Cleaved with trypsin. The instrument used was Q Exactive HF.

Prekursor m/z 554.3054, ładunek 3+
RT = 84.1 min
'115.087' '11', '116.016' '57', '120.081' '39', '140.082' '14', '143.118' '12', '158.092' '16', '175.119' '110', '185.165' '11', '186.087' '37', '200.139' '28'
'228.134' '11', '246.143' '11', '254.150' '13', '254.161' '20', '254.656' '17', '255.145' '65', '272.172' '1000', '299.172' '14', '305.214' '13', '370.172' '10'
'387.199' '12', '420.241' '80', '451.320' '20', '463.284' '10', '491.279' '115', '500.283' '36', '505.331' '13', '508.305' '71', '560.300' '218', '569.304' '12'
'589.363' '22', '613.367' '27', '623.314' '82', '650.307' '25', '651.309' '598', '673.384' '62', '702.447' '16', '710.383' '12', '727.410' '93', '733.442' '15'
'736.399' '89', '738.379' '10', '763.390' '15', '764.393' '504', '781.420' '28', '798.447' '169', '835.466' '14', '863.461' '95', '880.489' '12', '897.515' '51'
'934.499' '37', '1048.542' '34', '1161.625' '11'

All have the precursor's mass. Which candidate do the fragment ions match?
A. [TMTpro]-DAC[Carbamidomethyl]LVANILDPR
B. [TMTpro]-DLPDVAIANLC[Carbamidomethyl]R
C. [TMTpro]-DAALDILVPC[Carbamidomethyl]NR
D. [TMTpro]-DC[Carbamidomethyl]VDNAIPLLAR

The answer is A, [TMTpro]-DAC[Carbamidomethyl]LVANILDPR. The b and y ion matches total 16 for A, 2 for B, 3 for C and 2 for D.

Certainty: almost certain, 99%
Assigned peaks:
y1: 175.12
y2: 272.17
y3: 387.20
y4: 500.28
y5: 613.37
y6: 727.41
y7: 798.45
y8: 897.52
b1: 420.24
b2: 491.28
b3: 651.31
b4: 764.39
b5: 863.46
b6: 934.50
b7: 1048.54
b8: 1161.63
y1-NH3: 158.09
y2-H2O: 254.16
y2-NH3: 255.15
y3-NH3: 370.17
y6-NH3: 710.38
y7-NH3: 781.42
y8-NH3: 880.49
a2: 463.28
a3: 623.31
a4: 736.40
a5: 835.47
int. AN: 186.09
int. NI-CO: 200.14
int. NI: 228.13
int. ANI: 299.17
cleaved tag: 305.21